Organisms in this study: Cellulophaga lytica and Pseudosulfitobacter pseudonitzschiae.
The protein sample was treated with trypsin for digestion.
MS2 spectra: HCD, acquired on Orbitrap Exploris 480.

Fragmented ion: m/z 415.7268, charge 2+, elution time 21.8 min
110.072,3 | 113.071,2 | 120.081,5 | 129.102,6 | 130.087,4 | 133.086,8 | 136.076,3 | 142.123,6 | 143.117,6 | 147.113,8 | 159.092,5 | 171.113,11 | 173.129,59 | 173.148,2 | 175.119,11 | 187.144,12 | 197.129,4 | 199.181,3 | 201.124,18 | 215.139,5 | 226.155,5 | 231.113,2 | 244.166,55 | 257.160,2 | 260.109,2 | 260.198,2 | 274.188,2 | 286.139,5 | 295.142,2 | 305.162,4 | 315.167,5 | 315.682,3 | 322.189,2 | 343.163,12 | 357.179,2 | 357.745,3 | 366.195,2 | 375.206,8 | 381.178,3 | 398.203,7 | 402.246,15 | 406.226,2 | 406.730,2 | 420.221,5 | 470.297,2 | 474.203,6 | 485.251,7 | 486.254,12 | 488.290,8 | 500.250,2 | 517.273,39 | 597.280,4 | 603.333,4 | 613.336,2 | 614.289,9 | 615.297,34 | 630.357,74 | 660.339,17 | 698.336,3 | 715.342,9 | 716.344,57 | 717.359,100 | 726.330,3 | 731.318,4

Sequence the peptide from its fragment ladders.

A neutral mass of 829.439 Da follows from the precursor at m/z 415.7268 with charge 2+.

We read the y series from the C-terminus, starting from water plus a proton (19.018):
y1 147.113: +128.095 = K
y2 244.166: +97.053 = P
y3 375.206: +131.040 = M
y4 488.290: +113.084 = L/I
y6 660.339: +172.049 = tentatively D + G, order unknown
y7 717.359: +57.020 = G
How far from the last y ion to MH+? 113.09 = L/I

The b series is read from the N-terminus and starts from a proton (1.007):
b2 171.113: +170.106 = tentatively A + V, or G + L/I, order unknown
b4 343.163: +172.050 = tentatively D + G, order unknown

So far the sequence reads LG[gap 172.050]LMPK, with masses in place of the unread parts. L is written for L/I.

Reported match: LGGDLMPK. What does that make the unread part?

The gap of 172.050 is GD, calculated 172.048.
Calculated mass 829.437 Da; observed 829.439 Da.

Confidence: 0.99
Matched peaks:
- y1, 147.113
- y2, 244.166
- y3, 375.206
- y4, 488.290
- y6, 660.339
- y7, 717.359
- b2, 171.113
- b4, 343.163
- y1-H2O, 129.102
- y1-NH3, 130.087
- y2-H2O, 226.155
- a2, 143.117
- a4, 315.167
- int GDL, 286.139